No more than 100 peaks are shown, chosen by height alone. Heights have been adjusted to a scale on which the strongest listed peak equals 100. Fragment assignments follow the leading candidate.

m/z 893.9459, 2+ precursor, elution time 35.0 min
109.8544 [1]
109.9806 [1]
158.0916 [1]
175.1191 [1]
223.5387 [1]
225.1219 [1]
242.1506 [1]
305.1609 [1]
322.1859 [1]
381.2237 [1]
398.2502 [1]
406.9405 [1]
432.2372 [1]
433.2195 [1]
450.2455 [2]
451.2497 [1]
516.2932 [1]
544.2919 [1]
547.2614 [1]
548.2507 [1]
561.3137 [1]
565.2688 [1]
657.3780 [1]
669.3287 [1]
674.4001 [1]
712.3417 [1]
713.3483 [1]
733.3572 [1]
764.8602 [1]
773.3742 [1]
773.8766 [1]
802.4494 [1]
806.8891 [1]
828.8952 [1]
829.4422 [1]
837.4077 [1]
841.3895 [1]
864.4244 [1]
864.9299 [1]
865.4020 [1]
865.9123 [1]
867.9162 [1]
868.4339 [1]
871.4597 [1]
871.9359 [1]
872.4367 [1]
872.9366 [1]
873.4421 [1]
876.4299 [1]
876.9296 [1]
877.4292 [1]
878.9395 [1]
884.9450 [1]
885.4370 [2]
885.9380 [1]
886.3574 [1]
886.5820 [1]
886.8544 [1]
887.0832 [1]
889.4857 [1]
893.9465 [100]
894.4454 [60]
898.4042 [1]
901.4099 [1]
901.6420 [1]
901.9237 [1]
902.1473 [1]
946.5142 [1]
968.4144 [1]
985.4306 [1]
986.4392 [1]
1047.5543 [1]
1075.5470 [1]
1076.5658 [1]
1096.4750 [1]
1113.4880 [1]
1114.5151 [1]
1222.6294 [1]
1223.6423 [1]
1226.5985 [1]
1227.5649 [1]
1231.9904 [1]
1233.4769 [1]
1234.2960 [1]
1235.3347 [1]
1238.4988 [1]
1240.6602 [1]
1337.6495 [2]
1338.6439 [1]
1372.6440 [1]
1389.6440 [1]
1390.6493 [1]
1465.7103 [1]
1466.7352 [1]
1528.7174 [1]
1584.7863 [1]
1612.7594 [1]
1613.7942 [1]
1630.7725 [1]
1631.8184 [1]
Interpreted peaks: 893.9465: prec^2, 894.4454: prec^2 M+1, 450.2455: y3, 1337.6495: b11, 885.4370: prec-NH3^2, 884.9450: prec-H2O^2, 1338.6439: b11 M+1, 885.9380: prec-NH3^2 M+1, 175.1191: y1, 712.3417: y5, 1075.5470: b9, 985.4306: y8, 1389.6440: y11, 398.2502: b3, 451.2497: y3 M+1, 1612.7594: b13, 1226.5985: y10, 802.4494: b6, 898.4042: y7, 1113.4880: y9, 242.1506: b2, 773.3742: y12^2, 305.1609: y2-NH3, 764.8602: y12-NH3^2, 674.4001: b5, 381.2237: b3-NH3, 1528.7174: y12-NH3, 1390.6493: y11 M+1, 773.8766: y12^2 M+1, 1465.7103: b12, 889.4857: b7, 544.2919: b4-NH3, 669.3287: b11^2, 733.3572: b12^2, 1222.6294: b10, 561.3137: b4, 565.2688: y4, 1584.7863: a13, 713.3483: y5 M+1, 322.1859: y2, 657.3780: b5-NH3, 548.2507: y4-NH3, 837.4077: y13^2, 433.2195: y3-NH3, 158.0916: y1-NH3, 547.2614: y4-H2O, 432.2372: y3-H2O, 1096.4750: y9-NH3, 841.3895: y6, 806.8891: b13^2, 986.4392: y8 M+1, 225.1219: b2-NH3, 1047.5543: a9, 828.8952: y13-NH3^2, 1372.6440: y11-NH3, 946.5142: b8, 968.4144: y8-NH3, 1223.6423: b10 M+1
Candidates:
- LQRYLQSGEFDQFR, probability 99%
Theoretical neutral mass: 1785.8798 Da
Explained intensity: 98%
Bonds covered: 13 of 13
Residues whose order the peaks leave open: none

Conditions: Recorded for this sample: run type: standard. Spectra were acquired by HCD fragmentation. Sample: chemically synthesised peptides.